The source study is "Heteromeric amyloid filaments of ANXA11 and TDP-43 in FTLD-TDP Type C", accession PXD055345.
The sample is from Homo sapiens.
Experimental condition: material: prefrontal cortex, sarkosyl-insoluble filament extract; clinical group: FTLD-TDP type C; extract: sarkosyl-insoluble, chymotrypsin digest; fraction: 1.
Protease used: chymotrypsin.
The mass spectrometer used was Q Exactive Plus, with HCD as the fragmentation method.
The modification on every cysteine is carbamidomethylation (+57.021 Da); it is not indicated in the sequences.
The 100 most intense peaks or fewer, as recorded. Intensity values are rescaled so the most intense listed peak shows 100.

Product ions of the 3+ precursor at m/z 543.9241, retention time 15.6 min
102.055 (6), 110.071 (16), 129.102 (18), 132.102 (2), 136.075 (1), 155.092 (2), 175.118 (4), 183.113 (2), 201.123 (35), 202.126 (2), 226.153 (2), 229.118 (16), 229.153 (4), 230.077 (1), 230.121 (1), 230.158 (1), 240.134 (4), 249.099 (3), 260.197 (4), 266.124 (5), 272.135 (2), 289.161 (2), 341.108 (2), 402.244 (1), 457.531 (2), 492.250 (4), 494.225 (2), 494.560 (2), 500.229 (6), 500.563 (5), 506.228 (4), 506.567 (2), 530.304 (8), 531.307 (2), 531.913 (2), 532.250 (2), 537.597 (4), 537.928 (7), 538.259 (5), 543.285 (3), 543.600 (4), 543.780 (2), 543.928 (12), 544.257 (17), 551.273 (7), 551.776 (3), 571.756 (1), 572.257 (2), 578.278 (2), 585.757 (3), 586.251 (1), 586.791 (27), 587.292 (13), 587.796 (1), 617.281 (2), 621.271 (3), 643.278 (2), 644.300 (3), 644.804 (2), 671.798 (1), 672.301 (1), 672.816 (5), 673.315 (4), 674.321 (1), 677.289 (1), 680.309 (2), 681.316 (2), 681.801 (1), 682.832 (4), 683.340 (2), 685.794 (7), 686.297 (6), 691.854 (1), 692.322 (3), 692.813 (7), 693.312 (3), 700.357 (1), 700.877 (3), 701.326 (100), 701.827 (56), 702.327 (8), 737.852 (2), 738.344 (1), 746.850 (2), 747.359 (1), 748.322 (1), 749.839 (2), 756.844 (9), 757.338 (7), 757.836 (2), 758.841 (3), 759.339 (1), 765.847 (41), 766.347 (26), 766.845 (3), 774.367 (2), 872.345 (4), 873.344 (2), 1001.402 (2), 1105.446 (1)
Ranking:
* VEGGDAGNREDQINR	0.99
PTMs: none
Chemical formula: C63H104N24O27
Calculated monoisotopic mass: 1628.7503 Da
Bond coverage: 12 of 14
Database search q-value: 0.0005
Protein match: Large ribosomal subunit protein uL30 (RPL7, P18124)
Species: Homo sapiens
Stretches of unproven order: N8-R9, E10-D11
Fragment annotation:
175.118 → y1
289.161 → y2
402.244 → y3
530.304 → y4
774.367 → y6
551.273 → y9 2+
586.791 → y10 2+
644.300 → y11 2+
672.816 → y12 2+
701.326 → y13 2+
765.847 → y14 2+
229.118 → b2
586.251 → b7
272.135 → y2-NH3
578.278 → y10-NH3 2+
692.322 → y13-H2O 2+
692.813 → y13-NH3 2+
756.844 → y14-H2O 2+
201.123 → a2
230.077 → internal GGD
102.055 → immonium E
202.126 → a2 isotope
230.121 → b2 isotope
531.307 → y4 isotope
551.776 → y9 2+ isotope
587.292 → y10 2+ isotope
587.796 → y10 2+ 2nd isotope
644.804 → y11 2+ isotope
673.315 → y12 2+ isotope
693.312 → y13-NH3 2+ isotope
701.827 → y13 2+ isotope
702.327 → y13 2+ 2nd isotope
766.347 → y14 2+ isotope
766.845 → y14 2+ 2nd isotope